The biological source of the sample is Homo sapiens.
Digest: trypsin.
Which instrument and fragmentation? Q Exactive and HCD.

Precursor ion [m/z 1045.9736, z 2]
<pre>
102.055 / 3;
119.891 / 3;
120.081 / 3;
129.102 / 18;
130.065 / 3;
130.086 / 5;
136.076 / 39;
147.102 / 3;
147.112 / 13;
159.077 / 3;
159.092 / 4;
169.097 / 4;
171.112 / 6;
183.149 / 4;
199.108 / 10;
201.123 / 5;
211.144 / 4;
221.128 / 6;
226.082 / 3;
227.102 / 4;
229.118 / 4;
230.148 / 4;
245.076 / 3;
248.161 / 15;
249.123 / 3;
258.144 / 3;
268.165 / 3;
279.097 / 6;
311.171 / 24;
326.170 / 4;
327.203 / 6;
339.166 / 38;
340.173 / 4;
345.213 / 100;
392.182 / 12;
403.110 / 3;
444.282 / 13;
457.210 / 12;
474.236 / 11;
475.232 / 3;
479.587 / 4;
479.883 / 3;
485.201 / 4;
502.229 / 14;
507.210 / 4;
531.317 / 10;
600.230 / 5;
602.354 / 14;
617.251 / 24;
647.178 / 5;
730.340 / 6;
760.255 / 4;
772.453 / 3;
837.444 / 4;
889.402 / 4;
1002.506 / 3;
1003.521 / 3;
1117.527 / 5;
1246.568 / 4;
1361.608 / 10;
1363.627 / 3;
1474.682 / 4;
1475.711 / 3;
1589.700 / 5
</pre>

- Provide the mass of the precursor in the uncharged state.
  The calculation (m/z − 1.00728) × 2 returns 2089.933 Da.

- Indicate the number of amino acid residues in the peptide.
  The peptide has 19 residues.

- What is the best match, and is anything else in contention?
  (-17.03)-QNLYDLDEDDDGIASVPTK
Estimated confidence: very high, 99%
Next best: n/a

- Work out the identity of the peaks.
  immonium E at 102.055, y1-H2O at 129.102, y1-NH3 at 130.086, immonium Y at 136.076, y1 at 147.112, int. AS at 159.077, int. GI at 171.112, int. PT at 199.108, int. DL-CO at 201.123, b2 at 226.082, int. DL at 229.118, y2-H2O at 230.148, int. DE at 245.076, y2 at 248.161, int. ASV at 258.144, int. YD at 279.097, a3 at 311.171, y3-H2O at 327.203, b3 at 339.166, y3 at 345.213, int. LYD at 392.182, int. DDDG at 403.110, y4 at 444.282, a4 at 474.236, b4-NH3 at 485.201, b4 at 502.229, int. YDLD at 507.210, y5 at 531.317, b5-NH3 at 600.230, y6 at 602.354, b5 at 617.251, b6 at 730.340, y8 at 772.453, y10 at 1002.506, y11 at 1117.527, y12 at 1246.568, y13 at 1361.608, y14 at 1474.682, y15 at 1589.700

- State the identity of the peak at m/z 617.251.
  m/z 617.251 is due to b5, that is, the first 5 residues (QNLYD), charge 1+.

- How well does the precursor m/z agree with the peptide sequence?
  By calculation the m/z is 1045.9737, which means an error of -0.1 ppm.

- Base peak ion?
  The m/z 345.213 peak is y3, meaning the last 3 residues (PTK), charge 1+.

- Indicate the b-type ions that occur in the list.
  b2, b3, b4, b5 and b6.